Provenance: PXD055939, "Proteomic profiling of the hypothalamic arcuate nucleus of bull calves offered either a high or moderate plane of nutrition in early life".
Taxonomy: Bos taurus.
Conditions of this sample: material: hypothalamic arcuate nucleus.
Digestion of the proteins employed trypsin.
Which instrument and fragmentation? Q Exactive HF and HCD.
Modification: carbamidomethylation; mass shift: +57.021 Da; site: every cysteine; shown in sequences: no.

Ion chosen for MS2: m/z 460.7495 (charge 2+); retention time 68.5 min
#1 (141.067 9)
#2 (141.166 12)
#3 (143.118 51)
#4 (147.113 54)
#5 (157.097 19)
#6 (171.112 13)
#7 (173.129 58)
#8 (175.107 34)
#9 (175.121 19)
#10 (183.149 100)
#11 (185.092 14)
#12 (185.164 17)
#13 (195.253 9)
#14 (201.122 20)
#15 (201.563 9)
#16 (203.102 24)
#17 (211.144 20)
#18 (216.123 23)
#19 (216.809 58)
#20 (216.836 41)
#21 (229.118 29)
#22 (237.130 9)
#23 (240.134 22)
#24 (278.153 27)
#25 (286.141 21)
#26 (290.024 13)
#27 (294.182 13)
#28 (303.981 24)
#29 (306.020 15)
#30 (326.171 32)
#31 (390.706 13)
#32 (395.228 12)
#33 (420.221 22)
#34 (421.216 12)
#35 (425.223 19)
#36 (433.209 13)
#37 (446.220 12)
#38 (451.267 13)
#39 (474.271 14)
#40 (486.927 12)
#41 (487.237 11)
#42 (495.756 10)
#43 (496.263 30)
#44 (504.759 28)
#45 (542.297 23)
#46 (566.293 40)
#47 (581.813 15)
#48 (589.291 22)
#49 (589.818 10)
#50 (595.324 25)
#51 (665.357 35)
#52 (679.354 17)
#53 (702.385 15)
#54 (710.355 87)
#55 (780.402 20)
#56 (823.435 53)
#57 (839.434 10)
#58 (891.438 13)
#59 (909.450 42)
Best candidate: PLDVAFMK
Estimated confidence: 0.99
Elemental formula: C43H69N9O11S; Monoisotopic mass: 919.4837 Da; Precursor error: +0.8 ppm; Bond coverage: 7 of 7; Protein match: Septin-2 (SEPTIN2, Q2NKY7); Protein positions: 162-169; Observed mass: 919.484 Da; Order taken from the database: none
Peak annotations: 147.113 is y1; 278.153 is y2; 425.223 is y3; 496.263 is y4; 595.324 is y5; 710.355 is y6; 823.435 is y7; 211.144 is b2; 326.171 is b3; 183.149 is a2; 286.141 is DVA internal; 433.209 is DVAF internal